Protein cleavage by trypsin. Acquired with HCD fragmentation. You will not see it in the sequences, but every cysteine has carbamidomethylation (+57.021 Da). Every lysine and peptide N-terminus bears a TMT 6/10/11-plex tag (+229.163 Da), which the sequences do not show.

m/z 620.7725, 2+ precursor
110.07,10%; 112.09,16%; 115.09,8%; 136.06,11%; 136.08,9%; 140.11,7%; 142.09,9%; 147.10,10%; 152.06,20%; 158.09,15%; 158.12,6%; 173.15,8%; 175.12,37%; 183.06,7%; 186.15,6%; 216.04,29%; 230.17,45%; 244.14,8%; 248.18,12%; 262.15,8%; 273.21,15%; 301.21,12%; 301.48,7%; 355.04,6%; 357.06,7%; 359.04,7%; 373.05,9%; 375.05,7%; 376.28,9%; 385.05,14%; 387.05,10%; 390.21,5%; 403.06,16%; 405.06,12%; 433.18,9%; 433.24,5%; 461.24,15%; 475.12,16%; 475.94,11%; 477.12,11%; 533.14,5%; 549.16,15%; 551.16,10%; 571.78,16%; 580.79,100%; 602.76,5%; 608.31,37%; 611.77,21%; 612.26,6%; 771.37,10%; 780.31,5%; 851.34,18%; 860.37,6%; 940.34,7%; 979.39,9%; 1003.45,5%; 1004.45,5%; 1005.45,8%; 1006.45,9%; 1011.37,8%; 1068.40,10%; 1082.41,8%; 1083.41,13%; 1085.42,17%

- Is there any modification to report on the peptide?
  Yes. Present: phosphorylation on Y4.

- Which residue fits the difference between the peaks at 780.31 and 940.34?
  Observed difference: 160.03. Matching residue: cysteine (C) with carbamidomethylation. Residue mass: 160.03.

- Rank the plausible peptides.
  ACFY(+79.97)QSR (0.99)

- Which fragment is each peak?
  175.12 y1; 262.15 y2; 390.21 y3; 780.31 y5; 940.34 y6; 301.21 b1; 461.24 b2; 608.31 b3; 851.34 b4; 979.39 b5; 158.09 y1-17; 244.14 y2-18; 273.21 a1; 433.24 a2; 571.78 precursor-98^2+; 611.77 precursor-18^2+; 612.26 precursor-17^2+; 112.09 immonium R-17; 136.08 immonium Y; 216.04 immonium Y(ph); 230.17 cleaved tag

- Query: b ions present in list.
  b1, b2, b3, b4 and b5.

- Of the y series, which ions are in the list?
  y1, y2, y3, y5 and y6.

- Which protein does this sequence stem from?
  Leucine-rich repeat-containing G-protein coupled receptor 4 (LGR4, Q9BXB1), residues 929 to 935.

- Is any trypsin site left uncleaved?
  None.